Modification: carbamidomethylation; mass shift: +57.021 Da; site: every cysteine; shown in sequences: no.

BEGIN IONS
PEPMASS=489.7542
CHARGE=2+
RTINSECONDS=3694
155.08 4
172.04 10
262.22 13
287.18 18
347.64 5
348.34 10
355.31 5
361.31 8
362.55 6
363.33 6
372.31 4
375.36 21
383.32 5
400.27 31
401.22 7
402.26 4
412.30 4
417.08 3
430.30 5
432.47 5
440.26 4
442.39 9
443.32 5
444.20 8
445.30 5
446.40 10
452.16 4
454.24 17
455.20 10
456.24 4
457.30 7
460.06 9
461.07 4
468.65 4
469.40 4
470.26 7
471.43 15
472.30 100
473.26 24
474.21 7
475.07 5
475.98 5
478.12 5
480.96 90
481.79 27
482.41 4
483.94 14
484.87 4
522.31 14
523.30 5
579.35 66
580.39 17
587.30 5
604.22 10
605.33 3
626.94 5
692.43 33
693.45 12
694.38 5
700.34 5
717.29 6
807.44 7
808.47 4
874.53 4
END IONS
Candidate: NGDLGFLSR
How sure: 0.99
Modifications: none; Cleavages seen: 6 of 8; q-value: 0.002; Source protein: Basic membrane protein (BB_0108, O51135); Organism: Borreliella burgdorferi; Precursor neutral mass: 977.494 Da; Stretches of unproven order: N1-G2, S8-R9
Ion assignments:
155.08 b2-NH3+
172.04 b2+
262.22 y2+
287.18 b3+
375.36 y3+
383.32 b4-NH3+
400.27 b4+
401.22 b4+ iso1
440.26 b5-NH3+
457.30 b5+
480.96 precursor-H2O++
522.31 y4+
523.30 y4+ iso1
579.35 y5+
580.39 y5+ iso1
587.30 b6-NH3+
604.22 b6+
605.33 b6+ iso1
692.43 y6+
693.45 y6+ iso1
700.34 b7-NH3+
717.29 b7+
807.44 y7+
808.47 y7+ iso1

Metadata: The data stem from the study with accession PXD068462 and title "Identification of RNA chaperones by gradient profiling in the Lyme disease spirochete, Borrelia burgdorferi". organism=Borreliella burgdorferi. Gradient profiling of Borrelia burgdorferi lysate on a glycerol gradient to find RNA-binding proteins that co-sediment with small RNAs and nascent mRNAs. Proteins in each gradient fraction of one lysate were identified by label-free LC-MS/MS; candidate proteins were then tested for RNA chaperone activity in vitro. Recorded for this sample: run type: fraction series; strain: B31-5A4; material: cell lysate; medium: BSK-II medium; extract: glycerol gradient 10-40% fraction; fraction: fraction 4. The peptides come from proteins digested with trypsin. Instrument = LTQ Orbitrap Velos; fragmentation = CID. Expect fragment mass errors of up to 0.5 m/z.